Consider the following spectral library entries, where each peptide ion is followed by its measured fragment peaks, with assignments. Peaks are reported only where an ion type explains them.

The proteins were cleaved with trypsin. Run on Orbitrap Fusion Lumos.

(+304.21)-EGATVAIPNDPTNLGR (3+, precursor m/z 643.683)
175.1184	25	y1
212.1026	66	internal-PN
232.1402	32	y2
313.1498	25	internal-PTN
327.1293	127	internal-PND
329.1871	30	y6++
345.2253	27	y3
426.2340	16	internal-PTNL
434.2569	66	b1
442.2399	17	y4-NH3
459.2674	26	y4
483.7341	33	y9-NH3++
491.2775	49	b2
492.2478	166	y9++
534.3206	22	a3
560.3140	42	y5
562.3154	143	b3
639.3575	36	y6-H2O
645.3526	372	b4-H2O
657.3669	999	y6
663.3630	587	b4
734.4376	46	a5
744.4208	66	b5-H2O
762.4312	342	b5
772.3933	98	y7
805.4706	35	a6
815.4573	14	b6-H2O
833.4684	696	b6
869.4066	24	y8-NH3
886.4368	126	y8
918.5540	19	a7
946.5524	76	b7
966.4595	54	y9-NH3
983.4890	828	y9
1096.5731	33	y10
1167.6089	19	y11
Certainty: confident, 99%

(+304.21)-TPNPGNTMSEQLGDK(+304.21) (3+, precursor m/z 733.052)
198.0868	19	internal-NT-H2O
212.1028	25	internal-PN
216.0977	42	internal-NT
217.0819	49	internal-SE
240.0979	21	internal-EQ-H2O
258.1084	31	internal-EQ
269.1243	122	internal-NPG
305.2145	37	intact tag
327.1297	26	internal-SEQ-H2O
345.1401	71	internal-SEQ
370.1718	71	internal-PGNT
378.2682	20	a1
406.2624	370	b1
451.3203	306	y1
566.3478	174	y2
589.3640	77	a3
605.3575	30	y3-H2O
617.3583	999	b3
623.3688	898	y3
736.4523	289	y4
771.4324	168	b5
846.4985	22	y5-H2O
847.4847	66	y5-NH3
864.5096	77	y5
885.4747	160	b6
958.5248	25	a7
968.5126	45	b7-H2O
986.5218	111	b7
993.5502	38	y6
1063.5677	20	y7-NH3
1080.5859	114	y7
1099.5520	21	b8-H2O
1117.5648	64	b8
1204.5963	25	b9
1333.6378	45	b10
Certainty: confident, 99%